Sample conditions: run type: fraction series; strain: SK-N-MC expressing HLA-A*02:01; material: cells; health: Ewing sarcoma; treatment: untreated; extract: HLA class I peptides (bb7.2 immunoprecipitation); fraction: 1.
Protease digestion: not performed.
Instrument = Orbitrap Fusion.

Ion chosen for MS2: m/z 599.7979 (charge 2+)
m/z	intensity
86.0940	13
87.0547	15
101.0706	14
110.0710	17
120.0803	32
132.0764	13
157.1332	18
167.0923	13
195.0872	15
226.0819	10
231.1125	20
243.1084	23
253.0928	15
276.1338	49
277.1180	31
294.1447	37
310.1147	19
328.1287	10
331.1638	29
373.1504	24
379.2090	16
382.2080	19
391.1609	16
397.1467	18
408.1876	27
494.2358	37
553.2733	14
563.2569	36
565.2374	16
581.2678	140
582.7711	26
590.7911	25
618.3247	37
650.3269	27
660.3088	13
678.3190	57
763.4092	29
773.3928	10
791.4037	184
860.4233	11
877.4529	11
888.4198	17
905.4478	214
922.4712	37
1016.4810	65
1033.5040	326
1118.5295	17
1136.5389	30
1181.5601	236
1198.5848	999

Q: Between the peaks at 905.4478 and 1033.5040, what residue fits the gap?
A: The spacing of 128.0562 matches glutamine (Q), whose residue mass is 128.0586.

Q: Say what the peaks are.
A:
ion	m/z
y2	294.1447
y3	408.1876
y5	618.3247
b4	379.2090
b5	494.2358
b6	581.2678
b7	678.3190
b8	791.4037
b9	905.4478
b10	1033.5040
y2-18	276.1338
y2-17	277.1180
y3-17	391.1609
b6-18	563.2569
b7-18	660.3088
b8-18	773.3928
b9-17	888.4198
b10-17	1016.4810
a2	157.1332
a6	553.2733
a7	650.3269
a8	763.4092
a9	877.4529
precursor-18^2+	590.7911
precursor	1198.5848
GH-28 internal	167.0923
GH internal	195.0872
NQ internal	243.1084
HD internal	253.0928
GHD internal	310.1147
GHDS internal	397.1467
imm(N)	87.0547
imm(Q)	101.0706
imm(H)	110.0710
imm(F)	120.0803

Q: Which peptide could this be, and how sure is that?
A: ALGHDSPLNQF (confidence 0.99)

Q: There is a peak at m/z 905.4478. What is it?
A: The peak at m/z 905.4478 is assigned to b9, which represents the first 9 residues (ALGHDSPLN), charge 1+.

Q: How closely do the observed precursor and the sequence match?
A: By calculation the m/z is 599.7962, which means an error of +2.8 ppm.

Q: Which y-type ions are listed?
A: y2, y3 and y5.

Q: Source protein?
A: Mitochondrial basic amino acids transporter (SLC25A29, Q8N8R3), residues 86 to 96.